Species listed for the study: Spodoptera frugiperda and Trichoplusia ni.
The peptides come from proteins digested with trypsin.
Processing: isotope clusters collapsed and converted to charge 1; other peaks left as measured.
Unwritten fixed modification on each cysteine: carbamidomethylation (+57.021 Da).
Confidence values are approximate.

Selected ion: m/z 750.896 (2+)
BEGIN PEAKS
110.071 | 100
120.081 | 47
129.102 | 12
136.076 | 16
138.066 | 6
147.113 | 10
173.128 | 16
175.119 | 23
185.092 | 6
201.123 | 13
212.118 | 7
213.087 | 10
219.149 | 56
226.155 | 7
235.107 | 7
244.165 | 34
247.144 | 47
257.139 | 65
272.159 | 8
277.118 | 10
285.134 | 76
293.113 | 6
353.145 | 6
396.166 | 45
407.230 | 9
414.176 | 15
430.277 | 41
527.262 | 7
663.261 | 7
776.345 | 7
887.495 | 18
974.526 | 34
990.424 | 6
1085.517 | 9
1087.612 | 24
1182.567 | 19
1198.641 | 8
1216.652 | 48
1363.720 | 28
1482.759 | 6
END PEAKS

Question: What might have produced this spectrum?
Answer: HFELSGATLDAALR
Confidence: confident
Could also be: none found

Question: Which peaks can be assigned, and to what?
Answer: Imm-H 110.071; Imm-F 120.081; LS-CO internal 173.128; y1+ 175.119; LS internal 201.123; a2+ 257.139; FE internal 277.118; b2+ 285.134; b3-H2O+ 396.166; y8-NH3++ 407.230; b3+ 414.176; y4+ 430.277; b4+ 527.262; y9+ 887.495; y10+ 974.526; y11+ 1087.612; y12-H2O+ 1198.641; y12+ 1216.652; y13+ 1363.720

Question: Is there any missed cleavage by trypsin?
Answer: None were missed.